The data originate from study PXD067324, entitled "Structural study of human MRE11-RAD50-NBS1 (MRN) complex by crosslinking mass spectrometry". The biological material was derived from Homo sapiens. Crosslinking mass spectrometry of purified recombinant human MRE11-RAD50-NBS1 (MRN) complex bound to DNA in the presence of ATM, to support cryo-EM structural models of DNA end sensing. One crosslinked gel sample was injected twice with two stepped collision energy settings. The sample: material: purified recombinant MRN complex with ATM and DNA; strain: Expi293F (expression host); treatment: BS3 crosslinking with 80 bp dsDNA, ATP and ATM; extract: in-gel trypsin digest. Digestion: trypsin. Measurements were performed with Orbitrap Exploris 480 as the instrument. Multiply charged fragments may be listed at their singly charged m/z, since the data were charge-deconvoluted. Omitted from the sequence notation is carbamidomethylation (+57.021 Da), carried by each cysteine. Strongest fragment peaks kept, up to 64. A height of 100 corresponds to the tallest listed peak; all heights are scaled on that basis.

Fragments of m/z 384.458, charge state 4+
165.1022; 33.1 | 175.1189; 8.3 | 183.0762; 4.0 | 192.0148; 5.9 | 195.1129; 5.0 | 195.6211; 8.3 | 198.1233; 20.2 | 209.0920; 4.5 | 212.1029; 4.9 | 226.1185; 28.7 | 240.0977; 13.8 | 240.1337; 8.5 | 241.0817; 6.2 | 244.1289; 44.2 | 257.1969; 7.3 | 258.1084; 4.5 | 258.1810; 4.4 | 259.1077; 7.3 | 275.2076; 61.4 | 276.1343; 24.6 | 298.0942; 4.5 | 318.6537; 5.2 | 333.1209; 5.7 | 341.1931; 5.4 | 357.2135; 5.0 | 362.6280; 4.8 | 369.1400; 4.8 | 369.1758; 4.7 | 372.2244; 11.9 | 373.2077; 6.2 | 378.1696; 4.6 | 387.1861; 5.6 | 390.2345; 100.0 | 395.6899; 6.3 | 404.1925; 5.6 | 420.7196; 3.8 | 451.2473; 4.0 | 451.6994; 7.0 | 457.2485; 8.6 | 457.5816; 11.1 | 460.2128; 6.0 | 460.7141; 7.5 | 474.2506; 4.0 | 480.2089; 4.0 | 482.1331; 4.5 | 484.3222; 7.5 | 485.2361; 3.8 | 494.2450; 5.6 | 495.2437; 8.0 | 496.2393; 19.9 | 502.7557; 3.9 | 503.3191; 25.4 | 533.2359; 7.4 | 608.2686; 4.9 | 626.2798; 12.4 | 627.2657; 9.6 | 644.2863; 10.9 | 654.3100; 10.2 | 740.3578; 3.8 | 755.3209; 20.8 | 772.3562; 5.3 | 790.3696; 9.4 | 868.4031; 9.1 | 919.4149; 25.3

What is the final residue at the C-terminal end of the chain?
It is lysine (K).

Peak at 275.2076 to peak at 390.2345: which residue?
Observed 115.0269, residue mass 115.0269, matched to asparagine (N) with deamidation.

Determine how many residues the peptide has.
Residues: 12.

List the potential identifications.
FQQEKEELIN(+0.98)KK
ID confidence: fairly confident, 95%

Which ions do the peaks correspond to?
{"y3": 390.2345, "y2": 275.2076, "int N(+0.98)K": 244.1289, "y4": 503.3191, "b7": 919.4149, "b2": 276.1343, "int QE-H2O": 240.0977, "y3-H2O": 372.2244, "b6": 790.3696, "y3^2": 195.6211, "b4": 533.2359, "y2-H2O": 257.1969, "b2-NH3": 259.1077, "b7-NH3^2": 451.6994, "b6^2": 395.6899, "y3-NH3": 373.2077, "b7^2": 460.2128, "int EKE": 387.1861, "b3": 404.1925, "b6-H2O": 772.3562, "int IN(+0.98)K": 357.2135, "int EKE-H2O": 369.1758, "int QE": 258.1084, "y2-NH3": 258.1810}

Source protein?
DNA repair protein RAD50 (RAD50, Q92878), residues 922 to 933.

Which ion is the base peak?
m/z: 390.2345 | Ion: y3 | Description: the last 3 residues (NKK), charge 1+

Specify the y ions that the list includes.
y2, y3 and y4.